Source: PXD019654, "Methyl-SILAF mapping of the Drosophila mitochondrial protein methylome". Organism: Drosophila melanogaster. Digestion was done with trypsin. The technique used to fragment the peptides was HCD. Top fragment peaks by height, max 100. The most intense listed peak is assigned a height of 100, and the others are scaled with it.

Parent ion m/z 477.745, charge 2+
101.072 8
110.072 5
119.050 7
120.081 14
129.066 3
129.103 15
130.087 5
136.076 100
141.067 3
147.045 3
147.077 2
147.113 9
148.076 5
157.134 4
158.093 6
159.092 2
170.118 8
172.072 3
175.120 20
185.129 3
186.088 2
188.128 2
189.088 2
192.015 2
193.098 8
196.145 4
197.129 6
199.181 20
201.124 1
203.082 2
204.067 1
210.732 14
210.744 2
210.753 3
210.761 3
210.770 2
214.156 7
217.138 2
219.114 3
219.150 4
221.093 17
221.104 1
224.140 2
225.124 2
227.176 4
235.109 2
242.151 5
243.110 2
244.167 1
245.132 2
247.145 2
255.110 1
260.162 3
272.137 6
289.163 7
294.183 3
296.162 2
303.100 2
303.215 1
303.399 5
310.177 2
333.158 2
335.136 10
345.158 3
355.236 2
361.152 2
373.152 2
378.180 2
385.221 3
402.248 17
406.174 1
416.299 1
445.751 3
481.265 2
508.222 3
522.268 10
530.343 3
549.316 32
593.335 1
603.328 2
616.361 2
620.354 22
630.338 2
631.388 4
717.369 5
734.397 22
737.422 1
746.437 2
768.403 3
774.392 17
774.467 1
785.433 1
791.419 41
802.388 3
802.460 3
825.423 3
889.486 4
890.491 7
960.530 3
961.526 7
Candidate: YGNAFLNR
How sure: 0.99
Molecular formula: C43H63N13O12 | Backbone bonds with an ion: 7 of 7 | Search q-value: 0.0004 | Source protein: AT21416p (Past1, Q8T8W3) | Protein positions: 131-138 | Protein's organism: Drosophila melanogaster | Precursor neutral mass: 953.475 Da | Residues whose order the peaks leave open: none
Peak labels: 136.08 -> Imm-Y, 791.42 -> y7, 549.32 -> y4, 734.40 -> y6, 620.35 -> y5, 175.12 -> y1, 774.39 -> y7-NH3, 402.25 -> y3, 221.09 -> b2, 120.08 -> Imm-F, 335.14 -> b3, 193.10 -> a2, 289.16 -> y2, 158.09 -> y1-NH3, 272.14 -> y2-NH3, 717.37 -> y6-NH3, 385.22 -> y3-NH3, 219.11 -> internal AF, 172.07 -> internal GN, 186.09 -> internal NA, 378.18 -> a4, 243.11 -> internal GNA, 333.16 -> internal NAF, 203.08 -> b2-H2O, 603.33 -> y5-NH3, 406.17 -> b4
Further peaks fit a co-eluting peptide: LIQLASGNTNLKR [z=3] - 227.18 -> b2, 303.22 -> y2, 355.24 -> b3, 416.30 -> y3, 530.34 -> y4, 631.39 -> y5, 802.46 -> y7, 889.49 -> y8, 960.53 -> y9